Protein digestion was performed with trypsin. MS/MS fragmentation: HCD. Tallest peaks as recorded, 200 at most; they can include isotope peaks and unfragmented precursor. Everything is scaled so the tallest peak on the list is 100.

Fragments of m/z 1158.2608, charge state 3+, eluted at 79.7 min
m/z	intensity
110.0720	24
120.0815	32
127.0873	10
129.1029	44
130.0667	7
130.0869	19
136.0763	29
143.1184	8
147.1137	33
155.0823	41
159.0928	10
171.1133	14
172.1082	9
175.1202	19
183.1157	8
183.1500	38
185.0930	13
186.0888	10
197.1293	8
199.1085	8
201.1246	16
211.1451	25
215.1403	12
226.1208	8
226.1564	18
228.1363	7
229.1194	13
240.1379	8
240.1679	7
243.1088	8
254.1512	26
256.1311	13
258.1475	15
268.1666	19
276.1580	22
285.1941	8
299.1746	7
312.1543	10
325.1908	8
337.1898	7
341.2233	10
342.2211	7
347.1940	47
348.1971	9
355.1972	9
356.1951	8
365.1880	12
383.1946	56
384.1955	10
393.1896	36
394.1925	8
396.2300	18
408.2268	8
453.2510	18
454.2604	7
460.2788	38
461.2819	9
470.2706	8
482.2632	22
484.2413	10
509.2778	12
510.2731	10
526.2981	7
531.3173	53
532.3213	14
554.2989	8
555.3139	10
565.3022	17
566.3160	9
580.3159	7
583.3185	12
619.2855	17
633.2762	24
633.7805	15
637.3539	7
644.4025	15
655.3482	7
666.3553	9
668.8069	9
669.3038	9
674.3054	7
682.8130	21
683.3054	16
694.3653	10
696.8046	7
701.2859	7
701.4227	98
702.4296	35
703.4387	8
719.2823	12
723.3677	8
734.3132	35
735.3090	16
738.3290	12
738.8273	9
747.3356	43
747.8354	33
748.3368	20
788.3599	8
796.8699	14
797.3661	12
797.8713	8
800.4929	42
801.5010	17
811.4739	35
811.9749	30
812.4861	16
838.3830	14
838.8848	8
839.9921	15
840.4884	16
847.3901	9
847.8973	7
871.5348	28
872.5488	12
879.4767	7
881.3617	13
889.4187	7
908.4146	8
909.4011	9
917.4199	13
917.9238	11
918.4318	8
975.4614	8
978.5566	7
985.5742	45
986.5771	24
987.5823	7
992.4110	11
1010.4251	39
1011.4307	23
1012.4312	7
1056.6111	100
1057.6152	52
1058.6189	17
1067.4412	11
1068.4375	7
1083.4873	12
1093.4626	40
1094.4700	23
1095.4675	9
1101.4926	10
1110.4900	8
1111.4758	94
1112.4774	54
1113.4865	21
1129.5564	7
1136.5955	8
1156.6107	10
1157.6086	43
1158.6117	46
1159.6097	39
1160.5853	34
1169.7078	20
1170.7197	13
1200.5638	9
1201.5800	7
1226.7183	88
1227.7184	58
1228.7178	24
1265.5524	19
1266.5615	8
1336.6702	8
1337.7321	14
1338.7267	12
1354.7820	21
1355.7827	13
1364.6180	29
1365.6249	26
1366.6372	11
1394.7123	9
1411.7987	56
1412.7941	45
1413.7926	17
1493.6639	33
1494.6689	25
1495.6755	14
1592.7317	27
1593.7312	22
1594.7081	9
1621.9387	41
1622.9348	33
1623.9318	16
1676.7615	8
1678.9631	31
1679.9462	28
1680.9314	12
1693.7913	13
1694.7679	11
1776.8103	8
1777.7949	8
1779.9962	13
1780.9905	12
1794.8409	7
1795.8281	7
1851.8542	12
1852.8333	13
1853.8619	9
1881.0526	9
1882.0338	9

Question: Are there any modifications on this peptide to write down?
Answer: Yes, it carries deamidation on N7.

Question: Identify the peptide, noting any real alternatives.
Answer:
#1 TPGHPEN[Deamidated]FETPGVEVTTGPLGQGIANAVGLALAEK (near certain)

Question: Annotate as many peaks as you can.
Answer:
147.1137  y1
276.1580  y2
347.1940  y3
460.2788  y4
531.3173  y5
644.4025  y6
701.4227  y7
800.4929  y8
871.5348  y9
985.5742  y10
1056.6111  y11
1169.7078  y12
1226.7183  y13
1354.7820  y14
1411.7987  y15
1621.9387  y17
811.4739  y17++
1678.9631  y18
839.9921  y18++
1779.9962  y19
1881.0526  y20
199.1085  b2
256.1311  b3
393.1896  b4
619.2855  b6
734.3132  b7
1010.4251  b9
1111.4758  b10
1265.5524  b12
633.2762  b12++
1364.6180  b13
682.8130  b13++
1493.6639  b14
747.3356  b14++
1592.7317  b15
796.8699  b15++
1693.7913  b16
847.3901  b16++
1794.8409  b17
1851.8542  b18
129.1029  y1-H2O
130.0869  y1-NH3
258.1475  y2-H2O
130.0667  y2-NH3++
992.4110  b9-H2O
1093.4626  b10-H2O
674.3054  b13-NH3++
738.3290  b14-H2O++
788.3599  b15-NH3++
1676.7615  b16-NH3
838.3830  b16-H2O++
1776.8103  b17-H2O
917.4199  b18-H2O++
171.1133  a2
228.1363  a3
1083.4873  a10
127.0873  internal PG-CO
155.0823  internal PG
183.1157  internal VT-H2O
183.1500  internal PL-CO
186.0888  internal GQ
201.1246  internal VT
211.1451  internal PL
229.1194  internal VE
243.1088  internal GQG
254.1512  internal PGV
268.1666  internal GPL
299.1746  internal LGQ
325.1908  internal GPLG
341.2233  internal AVGL
355.1972  internal TPGV
356.1951  internal LGQG
383.1946  internal PGVE
453.2510  internal PLGQG
482.2632  internal PGVEV
110.0720  Imm-H
120.0815  Imm-F
348.1971  y3 M+1
384.1955  internal PGVE M+1
394.1925  b4 M+1
461.2819  y4 M+1
532.3213  y5 M+1
633.7805  b12++ M+1
702.4296  y7 M+1
703.4387  y7 M+2
738.8273  b14-H2O++ M+1
747.8354  b14++ M+1
748.3368  b14++ M+2
797.3661  b15++ M+1
797.8713  b15++ M+2
801.5010  y8 M+1
811.9749  y17++ M+1
838.8848  b16-H2O++ M+1
840.4884  y18++ M+1
847.8973  b16++ M+1
917.9238  b18-H2O++ M+1
918.4318  b18-H2O++ M+2
986.5771  y10 M+1
987.5823  y10 M+2
1011.4307  b9 M+1
1012.4312  b9 M+2
1057.6152  y11 M+1
1058.6189  y11 M+2
1094.4700  b10-H2O M+1
1095.4675  b10-H2O M+2
1112.4774  b10 M+1
1113.4865  b10 M+2
1170.7197  y12 M+1
1227.7184  y13 M+1
1228.7178  y13 M+2
1266.5615  b12 M+1
1355.7827  y14 M+1
1365.6249  b13 M+1
1366.6372  b13 M+2
1412.7941  y15 M+1
1413.7926  y15 M+2
1494.6689  b14 M+1
1495.6755  b14 M+2
1593.7312  b15 M+1
1622.9348  y17 M+1
1623.9318  y17 M+2
1780.9905  y19 M+1